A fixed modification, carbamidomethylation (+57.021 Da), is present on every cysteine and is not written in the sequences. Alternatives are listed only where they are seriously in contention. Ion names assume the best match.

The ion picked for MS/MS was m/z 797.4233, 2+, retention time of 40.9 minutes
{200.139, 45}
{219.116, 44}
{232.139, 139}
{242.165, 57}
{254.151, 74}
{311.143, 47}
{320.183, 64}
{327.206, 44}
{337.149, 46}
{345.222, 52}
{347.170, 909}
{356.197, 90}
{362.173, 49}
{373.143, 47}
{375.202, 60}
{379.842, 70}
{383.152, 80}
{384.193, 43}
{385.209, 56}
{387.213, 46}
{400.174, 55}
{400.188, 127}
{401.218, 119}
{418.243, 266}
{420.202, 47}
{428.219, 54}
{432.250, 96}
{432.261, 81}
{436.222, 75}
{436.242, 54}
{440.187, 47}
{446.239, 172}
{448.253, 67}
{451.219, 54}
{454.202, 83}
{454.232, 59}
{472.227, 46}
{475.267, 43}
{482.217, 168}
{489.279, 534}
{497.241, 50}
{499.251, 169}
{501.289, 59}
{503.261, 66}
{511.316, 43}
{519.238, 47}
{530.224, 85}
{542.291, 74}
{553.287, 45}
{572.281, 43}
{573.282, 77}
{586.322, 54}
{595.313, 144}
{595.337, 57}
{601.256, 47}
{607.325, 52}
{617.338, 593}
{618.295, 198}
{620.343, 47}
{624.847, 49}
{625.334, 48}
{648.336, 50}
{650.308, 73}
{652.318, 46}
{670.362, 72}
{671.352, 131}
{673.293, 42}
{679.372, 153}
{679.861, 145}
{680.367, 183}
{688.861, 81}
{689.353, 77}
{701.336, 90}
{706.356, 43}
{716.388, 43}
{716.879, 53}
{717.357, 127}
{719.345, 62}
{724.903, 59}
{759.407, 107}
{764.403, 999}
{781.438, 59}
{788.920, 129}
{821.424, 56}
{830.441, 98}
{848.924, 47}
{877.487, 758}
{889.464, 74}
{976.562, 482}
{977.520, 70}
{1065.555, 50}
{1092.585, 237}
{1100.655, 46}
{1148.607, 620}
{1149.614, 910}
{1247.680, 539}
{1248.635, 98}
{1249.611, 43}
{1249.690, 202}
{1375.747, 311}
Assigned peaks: y2 +GR at 232.139, y3 +I at 345.222, y4 +S at 432.261, y5 +G at 489.279, y6 +Q at 617.338, y7 +F at 764.403, y8 +L at 877.487, y9 +V at 976.562, y11 +GD at 1148.607, y12 +V at 1247.680, y13 +Q at 1375.747, b2 +FA at 219.116, b3 +Q at 347.170, b4 +V at 446.239, b5 +G at 503.261, b6 +D at 618.295, b7 +V at 717.357, b8 +L at 830.441, b9 +F at 977.520, b12 +QGS at 1249.611, y13-18^2+ at 679.372, y13-17^2+ at 679.861, b6-17 at 601.256, a4 at 418.243, a5 at 475.267, precursor-17^2+ at 788.920, internal GDVL at 385.209, y13-17^2+ isotope at 680.367
Suggested sequence: FAQVGDVLFQGSIGR - near certain, 99%
Mods: none
Chemical formula: C72H112N20O21
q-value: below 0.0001
Measured neutral mass: 1592.832 Da
Residues the ladder does not order: F1-A2, G14-R15

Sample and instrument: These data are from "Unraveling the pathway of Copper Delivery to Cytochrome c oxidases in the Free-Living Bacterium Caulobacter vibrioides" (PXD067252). Organism(s): Caulobacter vibrioides NA1000. Experimental condition: strain: NA1000; material: whole cells. Peptides were produced with trypsin as the protease. The spectra were recorded on timsTOF Pro.